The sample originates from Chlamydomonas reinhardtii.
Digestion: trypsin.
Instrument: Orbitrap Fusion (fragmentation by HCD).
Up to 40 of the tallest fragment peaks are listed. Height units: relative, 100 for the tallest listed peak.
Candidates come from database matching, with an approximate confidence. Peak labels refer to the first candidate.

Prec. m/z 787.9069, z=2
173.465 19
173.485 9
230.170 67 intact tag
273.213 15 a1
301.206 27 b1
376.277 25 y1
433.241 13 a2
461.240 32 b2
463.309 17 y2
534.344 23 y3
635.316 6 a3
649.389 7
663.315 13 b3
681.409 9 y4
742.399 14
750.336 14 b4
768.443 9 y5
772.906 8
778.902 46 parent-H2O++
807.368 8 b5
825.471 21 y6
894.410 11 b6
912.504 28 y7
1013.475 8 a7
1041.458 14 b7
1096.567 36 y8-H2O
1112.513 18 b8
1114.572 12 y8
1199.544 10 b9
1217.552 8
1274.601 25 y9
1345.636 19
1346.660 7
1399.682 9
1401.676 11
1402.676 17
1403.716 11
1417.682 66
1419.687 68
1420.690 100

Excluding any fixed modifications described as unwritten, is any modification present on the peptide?
Yes; a TMT 6/10/11-plex tag on the N-terminus, carbamidomethylation on C2, oxidation on W3 and a TMT 6/10/11-plex tag on K10.

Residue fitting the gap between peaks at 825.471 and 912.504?
Observed difference: 87.033. Matching residue: serine (S). Residue mass: 87.032.

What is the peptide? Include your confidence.
[TMT6plex]-AC[Carbamidomethyl]W[Oxidation]SGSFASK[TMT6plex]
Confidence in the match: 90%

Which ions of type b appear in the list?
b1, b2, b3, b4, b5, b6, b7, b8 and b9.

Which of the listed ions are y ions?
y1, y2, y3, y4, y5, y6, y7, y8 and y9.

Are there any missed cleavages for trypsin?
The peptide contains none.